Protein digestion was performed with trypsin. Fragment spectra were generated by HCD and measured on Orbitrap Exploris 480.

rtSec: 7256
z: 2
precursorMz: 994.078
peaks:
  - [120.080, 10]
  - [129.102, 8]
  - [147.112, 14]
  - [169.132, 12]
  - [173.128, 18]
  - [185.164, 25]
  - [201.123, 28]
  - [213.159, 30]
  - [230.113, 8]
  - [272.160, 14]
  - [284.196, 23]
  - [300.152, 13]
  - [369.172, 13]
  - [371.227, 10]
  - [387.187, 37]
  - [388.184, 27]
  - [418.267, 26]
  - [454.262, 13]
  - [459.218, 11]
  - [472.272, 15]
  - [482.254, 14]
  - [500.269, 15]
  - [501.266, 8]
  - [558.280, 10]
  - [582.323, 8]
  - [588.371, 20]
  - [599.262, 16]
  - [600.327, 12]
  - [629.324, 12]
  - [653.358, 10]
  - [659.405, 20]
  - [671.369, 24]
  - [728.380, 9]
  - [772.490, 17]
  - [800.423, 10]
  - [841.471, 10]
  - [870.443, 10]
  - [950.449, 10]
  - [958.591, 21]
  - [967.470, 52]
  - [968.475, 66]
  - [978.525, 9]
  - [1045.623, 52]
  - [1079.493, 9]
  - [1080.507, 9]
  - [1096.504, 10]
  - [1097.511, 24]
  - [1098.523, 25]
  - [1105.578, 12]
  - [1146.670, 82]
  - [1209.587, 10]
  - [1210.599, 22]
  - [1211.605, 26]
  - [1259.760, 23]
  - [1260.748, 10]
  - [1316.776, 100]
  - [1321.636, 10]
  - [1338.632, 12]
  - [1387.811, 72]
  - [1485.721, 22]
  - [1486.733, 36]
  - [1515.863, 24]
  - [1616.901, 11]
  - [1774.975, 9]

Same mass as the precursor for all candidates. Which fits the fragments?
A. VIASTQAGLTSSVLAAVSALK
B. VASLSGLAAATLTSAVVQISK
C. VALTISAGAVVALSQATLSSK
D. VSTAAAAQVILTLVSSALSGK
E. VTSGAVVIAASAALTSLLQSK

The answer is A. b and y ions matched in the spectrum: 22 for A, 6 for B, 2 for C, 2 for D and 3 for E.

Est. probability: 0.99
Assigned peaks:
129.102 y1-H2O
147.112 y1
185.164 a2
213.159 b2
230.113 int TQ
284.196 b3
371.227 b4
388.184 int ASTQ
418.267 y4
454.262 b5-H2O
472.272 b5
582.323 b6-H2O
588.371 y6
600.327 b6
653.358 b7-H2O
659.405 y7
671.369 b7
728.380 b8
772.490 y8
841.471 b9
958.591 y10
1045.623 y11
1146.670 y12
1259.760 y13
1316.776 y14
1387.811 y15
1515.863 y16
1616.901 y17
1774.975 y19
Another precursor seems to contribute: SIADIFQLEPGTISDYSK (2+, m/z 992.50): b2 201.123, b3 272.160, b4 387.187, b5 500.269, y5 599.262, y9 967.470